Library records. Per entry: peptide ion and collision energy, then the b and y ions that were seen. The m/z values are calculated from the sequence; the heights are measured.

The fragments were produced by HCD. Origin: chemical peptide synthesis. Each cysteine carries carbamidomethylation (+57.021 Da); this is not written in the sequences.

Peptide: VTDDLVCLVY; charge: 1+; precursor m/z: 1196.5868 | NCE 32
182.081 30 y1
201.123 210 b2
281.150 70 y2
316.150 120 b3
431.177 619 b4
544.261 999 b5
554.264 50 y4
643.330 330 b6
803.360 220 b7
916.444 90 b8
1015.513 20 b9

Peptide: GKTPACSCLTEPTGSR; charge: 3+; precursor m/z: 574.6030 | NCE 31
175.119 30 y1
186.124 150 b2
259.140 250 y5²⁺
287.171 70 b3
319.172 60 y3
420.220 100 y4
431.681 30 b8²⁺
455.261 30 b5
488.223 20 b9²⁺
517.273 999 y5
538.747 10 b10²⁺
615.292 20 b6
646.315 230 y6
702.324 20 b7
718.319 30 y13²⁺
747.363 340 y7
860.447 90 y8
862.355 60 b8
975.439 60 b9
1020.478 30 y9
1076.486 30 b10
1205.529 30 b11

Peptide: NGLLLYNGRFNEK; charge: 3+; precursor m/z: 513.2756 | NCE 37
147.113 400 y1
172.072 669 b2
276.155 120 y2
285.156 539 b3
432.720 120 y7²⁺
514.251 729 y8²⁺
537.267 100 y4
570.793 769 y9²⁺
627.336 300 y10²⁺
712.388 30 y12²⁺
750.389 300 y6
864.432 819 y7
1027.496 999 y8
1140.580 260 y9